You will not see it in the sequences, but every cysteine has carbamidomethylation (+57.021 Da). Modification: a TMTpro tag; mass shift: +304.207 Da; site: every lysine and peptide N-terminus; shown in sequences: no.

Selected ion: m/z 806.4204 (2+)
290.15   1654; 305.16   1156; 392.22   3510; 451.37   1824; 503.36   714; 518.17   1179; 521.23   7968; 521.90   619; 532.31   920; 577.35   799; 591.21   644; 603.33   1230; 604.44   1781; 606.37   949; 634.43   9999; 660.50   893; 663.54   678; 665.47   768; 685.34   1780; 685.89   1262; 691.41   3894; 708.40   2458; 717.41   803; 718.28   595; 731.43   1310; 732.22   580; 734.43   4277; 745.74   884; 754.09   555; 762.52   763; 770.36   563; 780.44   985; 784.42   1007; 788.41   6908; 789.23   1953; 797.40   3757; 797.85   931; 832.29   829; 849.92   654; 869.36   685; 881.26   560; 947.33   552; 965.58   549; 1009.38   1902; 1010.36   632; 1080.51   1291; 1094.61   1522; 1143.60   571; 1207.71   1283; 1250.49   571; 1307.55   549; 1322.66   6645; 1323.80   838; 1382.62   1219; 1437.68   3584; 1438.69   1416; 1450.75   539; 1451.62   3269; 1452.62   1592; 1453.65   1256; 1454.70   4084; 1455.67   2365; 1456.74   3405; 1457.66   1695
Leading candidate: GGLAGASFELDDR (98%)
Modified residues: only the fixed ones
Calculated monoisotopic mass: 1610.8225 Da
Bonds covered: 10 of 12
Protein match: 5-keto-2-deoxy-D-gluconate-6 phosphate aldolase [form 2] (KY5_2885c, A0A291Q8V1)
Position in protein: 51-63
Order not fixed by the main ion series: G2-L3, S7-F8
Annotation:
290.15   1654 = y2; 305.16   1156 = ?; 392.22   3510 = ?; 451.37   1824 = ?; 503.36   714 = ?; 518.17   1179 = y4; 521.23   7968 = ?; 521.90   619 = ?; 532.31   920 = b3; 577.35   799 = ?; 591.21   644 = ?; 603.33   1230 = b4; 604.44   1781 = ?; 606.37   949 = ?; 634.43   9999 = ?; 660.50   893 = b5; 663.54   678 = ?; 665.47   768 = ?; 685.34   1780 = ?; 685.89   1262 = ?; 691.41   3894 = ?; 708.40   2458 = ?; 717.41   803 = ?; 718.28   595 = ?; 731.43   1310 = b6; 732.22   580 = ?; 734.43   4277 = ?; 745.74   884 = ?; 754.09   555 = ?; 762.52   763 = ?; 770.36   563 = ?; 780.44   985 = ?; 784.42   1007 = ?; 788.41   6908 = ?; 789.23   1953 = ?; 797.40   3757 = p-H2O^2+; 797.85   931 = ?; 832.29   829 = ?; 849.92   654 = ?; 869.36   685 = ?; 881.26   560 = y7; 947.33   552 = ?; 965.58   549 = b8; 1009.38   1902 = y9; 1010.36   632 = y9 isotope; 1080.51   1291 = y10; 1094.61   1522 = b9; 1143.60   571 = ?; 1207.71   1283 = b10; 1250.49   571 = y12; 1307.55   549 = ?; 1322.66   6645 = b11; 1323.80   838 = b11 isotope; 1382.62   1219 = ?; 1437.68   3584 = b12; 1438.69   1416 = b12 isotope; 1450.75   539 = ?; 1451.62   3269 = ?; 1452.62   1592 = ?; 1453.65   1256 = ?; 1454.70   4084 = ?; 1455.67   2365 = ?; 1456.74   3405 = ?; 1457.66   1695 = ?

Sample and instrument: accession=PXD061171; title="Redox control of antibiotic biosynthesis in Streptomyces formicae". Biological source: Streptomyces formicae. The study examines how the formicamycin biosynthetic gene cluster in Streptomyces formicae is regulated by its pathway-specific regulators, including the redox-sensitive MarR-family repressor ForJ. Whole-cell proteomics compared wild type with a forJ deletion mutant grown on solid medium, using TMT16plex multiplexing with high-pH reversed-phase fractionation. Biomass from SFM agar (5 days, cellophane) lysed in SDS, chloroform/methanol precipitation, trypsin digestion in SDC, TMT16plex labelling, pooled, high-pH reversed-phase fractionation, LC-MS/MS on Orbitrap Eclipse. Experimental condition: material: whole-cell biomass; medium: SFM agar; time: 5 days growth. Proteins were cut into peptides with trypsin. Note that the data were acquired on Orbitrap Eclipse with CID fragmentation. Fragments were measured at unit resolution, so match them within 0.5 m/z.